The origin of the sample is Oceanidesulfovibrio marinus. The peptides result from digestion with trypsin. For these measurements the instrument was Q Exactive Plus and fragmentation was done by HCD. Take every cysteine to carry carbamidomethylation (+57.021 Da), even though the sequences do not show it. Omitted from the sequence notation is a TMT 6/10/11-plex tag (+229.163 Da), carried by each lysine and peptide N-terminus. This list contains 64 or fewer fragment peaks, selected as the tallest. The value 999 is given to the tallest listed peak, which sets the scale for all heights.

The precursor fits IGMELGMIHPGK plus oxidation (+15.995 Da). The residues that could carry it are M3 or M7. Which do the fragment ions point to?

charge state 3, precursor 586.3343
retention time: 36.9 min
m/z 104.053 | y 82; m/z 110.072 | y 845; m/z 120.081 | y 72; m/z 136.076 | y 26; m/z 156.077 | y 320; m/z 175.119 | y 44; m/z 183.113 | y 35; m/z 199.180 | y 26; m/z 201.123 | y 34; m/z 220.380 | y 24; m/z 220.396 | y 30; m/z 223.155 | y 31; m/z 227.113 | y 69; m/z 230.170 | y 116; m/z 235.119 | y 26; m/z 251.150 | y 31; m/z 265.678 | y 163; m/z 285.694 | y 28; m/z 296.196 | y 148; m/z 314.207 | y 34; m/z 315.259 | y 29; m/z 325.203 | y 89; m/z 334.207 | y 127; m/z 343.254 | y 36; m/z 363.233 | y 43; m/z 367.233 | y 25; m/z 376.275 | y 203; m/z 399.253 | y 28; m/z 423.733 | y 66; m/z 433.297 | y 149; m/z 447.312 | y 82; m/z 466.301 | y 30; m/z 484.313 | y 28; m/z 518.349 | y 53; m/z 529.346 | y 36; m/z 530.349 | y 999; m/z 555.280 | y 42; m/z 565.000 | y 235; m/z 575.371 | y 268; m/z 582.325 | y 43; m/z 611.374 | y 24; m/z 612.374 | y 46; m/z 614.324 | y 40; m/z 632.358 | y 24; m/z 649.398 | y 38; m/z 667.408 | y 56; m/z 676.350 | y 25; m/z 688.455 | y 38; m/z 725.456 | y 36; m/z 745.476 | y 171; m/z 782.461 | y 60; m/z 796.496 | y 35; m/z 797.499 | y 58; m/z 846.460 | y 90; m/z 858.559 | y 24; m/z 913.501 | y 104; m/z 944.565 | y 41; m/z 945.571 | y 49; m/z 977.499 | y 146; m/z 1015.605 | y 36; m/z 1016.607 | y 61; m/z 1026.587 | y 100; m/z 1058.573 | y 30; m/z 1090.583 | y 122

The site is M3, that is, IGM[Oxidation]ELGMIHPGK. Looking at b(4) at 676.350 and b(6) at 846.460, the match is with M3, not with M7.

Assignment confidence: 99%
Peak assignments: 530.349 y(3) | 110.072 immonium H | 565.000 precursor-CH4SO 3+ | 376.275 y(1) | 265.678 y(3) 2+ | 433.297 y(2) | 977.499 b(7) | 334.207 y(4) 2+ | 1090.583 b(8) | 230.170 intact tag | 913.501 b(7)-CH4SO | 1026.587 b(8)-CH4SO | 846.460 b(6) | 104.053 immonium M | 782.461 b(6)-CH4SO | 667.408 y(4) | 614.324 b(9) 2+ | 649.398 y(4)-H2O | 343.254 b(1) | 251.150 internal-IH | 223.155 internal-IH-CO | 315.259 a(1) | 235.119 internal-HP | 676.350 b(4)